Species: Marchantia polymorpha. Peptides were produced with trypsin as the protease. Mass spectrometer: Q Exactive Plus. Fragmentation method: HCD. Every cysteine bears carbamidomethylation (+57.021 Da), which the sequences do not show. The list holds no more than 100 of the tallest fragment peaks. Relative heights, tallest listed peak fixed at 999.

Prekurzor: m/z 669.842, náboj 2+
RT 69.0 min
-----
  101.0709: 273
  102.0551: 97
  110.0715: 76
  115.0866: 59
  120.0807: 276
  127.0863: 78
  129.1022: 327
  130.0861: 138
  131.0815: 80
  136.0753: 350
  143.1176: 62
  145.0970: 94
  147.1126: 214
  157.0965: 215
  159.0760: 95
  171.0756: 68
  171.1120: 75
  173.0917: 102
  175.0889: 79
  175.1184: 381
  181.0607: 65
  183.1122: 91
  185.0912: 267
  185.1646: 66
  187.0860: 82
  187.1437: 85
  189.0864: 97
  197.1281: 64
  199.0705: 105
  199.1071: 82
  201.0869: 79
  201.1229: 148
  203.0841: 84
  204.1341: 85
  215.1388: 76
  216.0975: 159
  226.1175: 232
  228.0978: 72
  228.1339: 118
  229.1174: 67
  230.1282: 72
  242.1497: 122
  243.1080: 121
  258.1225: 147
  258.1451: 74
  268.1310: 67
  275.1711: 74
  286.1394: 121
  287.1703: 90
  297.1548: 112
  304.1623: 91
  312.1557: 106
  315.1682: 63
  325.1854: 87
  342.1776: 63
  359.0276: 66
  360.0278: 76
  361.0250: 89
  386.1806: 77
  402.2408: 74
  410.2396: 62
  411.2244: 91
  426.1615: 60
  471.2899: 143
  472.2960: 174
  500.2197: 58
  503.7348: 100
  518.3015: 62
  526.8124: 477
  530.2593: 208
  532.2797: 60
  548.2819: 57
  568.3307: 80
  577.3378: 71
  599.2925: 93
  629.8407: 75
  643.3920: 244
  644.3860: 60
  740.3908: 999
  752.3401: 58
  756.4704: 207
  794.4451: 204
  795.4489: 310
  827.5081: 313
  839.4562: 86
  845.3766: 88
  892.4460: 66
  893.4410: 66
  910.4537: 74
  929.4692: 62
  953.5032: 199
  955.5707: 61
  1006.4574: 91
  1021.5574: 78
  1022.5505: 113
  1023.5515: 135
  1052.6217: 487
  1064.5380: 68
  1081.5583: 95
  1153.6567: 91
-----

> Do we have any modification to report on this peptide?
None to report.

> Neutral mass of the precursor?
1337.669 Da, obtained as 2 × (m/z − 1.00728).

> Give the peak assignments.
175.1184 y1 +R, 304.1623 y2 +E, 530.2593 y4 +PE, 740.3908 y6 +PI, 839.4562 y7 +V, 953.5032 y8 +N, 1081.5583 y9 +Q, 258.1225 b2 +AW, 386.1806 b3 +Q, 500.2197 b4 +N, 599.2925 b5 +V, 411.2244 y7-H2O^2, 1064.5380 y9-NH3, 532.2797 y9-H2O^2, 230.1282 a2, 342.1776 int QNV, 101.0709 imm(Q), 102.0551 imm(E)

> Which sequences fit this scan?
AWQNVPIPEER 99%